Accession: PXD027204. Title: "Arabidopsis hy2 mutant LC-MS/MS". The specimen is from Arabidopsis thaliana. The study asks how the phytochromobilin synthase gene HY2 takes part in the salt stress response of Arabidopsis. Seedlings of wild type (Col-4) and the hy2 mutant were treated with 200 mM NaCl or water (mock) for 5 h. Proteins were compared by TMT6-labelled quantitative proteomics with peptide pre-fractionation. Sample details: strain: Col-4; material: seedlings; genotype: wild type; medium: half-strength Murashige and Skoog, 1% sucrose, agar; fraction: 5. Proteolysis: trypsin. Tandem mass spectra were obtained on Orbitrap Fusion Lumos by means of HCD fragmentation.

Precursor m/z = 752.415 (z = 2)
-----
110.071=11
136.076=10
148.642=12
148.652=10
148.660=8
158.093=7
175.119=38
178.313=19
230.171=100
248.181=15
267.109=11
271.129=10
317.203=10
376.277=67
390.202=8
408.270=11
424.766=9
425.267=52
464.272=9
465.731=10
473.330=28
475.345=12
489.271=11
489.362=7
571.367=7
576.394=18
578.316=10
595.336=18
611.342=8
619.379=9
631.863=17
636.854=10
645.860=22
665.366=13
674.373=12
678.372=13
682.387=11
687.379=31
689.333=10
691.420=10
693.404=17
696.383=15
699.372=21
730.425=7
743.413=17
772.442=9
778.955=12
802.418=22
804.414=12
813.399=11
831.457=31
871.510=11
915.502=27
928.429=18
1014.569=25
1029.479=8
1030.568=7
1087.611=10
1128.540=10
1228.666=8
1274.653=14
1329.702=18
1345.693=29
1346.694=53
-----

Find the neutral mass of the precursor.
With 1.00728 as the proton mass, (m/z − 1.00728) × 2 = 1502.815 Da.

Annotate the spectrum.
ion	m/z
intact tag	230.171
b(1)	317.203
y(1)	376.277
b(2)	464.272
y(2)	475.345
y(3)	576.394
b(3)	611.342
y(4)	691.420
b(5)	813.399
b(6)	928.429
b(7)	1029.479
b(8)	1128.540

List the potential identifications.
[+229.1629]-SFFSDDTVK[+229.1629]
Probability correct: 90%

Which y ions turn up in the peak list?
y1, y2, y3 and y4.

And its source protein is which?
tRNA (guanosine(18)-2'-O)-methyltransferase TARBP1 (TRM3, F4JP86), residues 1077 to 1085 (other genes whose proteins hold it: 4).

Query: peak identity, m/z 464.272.
m/z 464.272 is labelled b(2), which refers to the first 2 residues (SF), charge 1+.

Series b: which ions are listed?
b1, b2, b3, b5, b6, b7 and b8.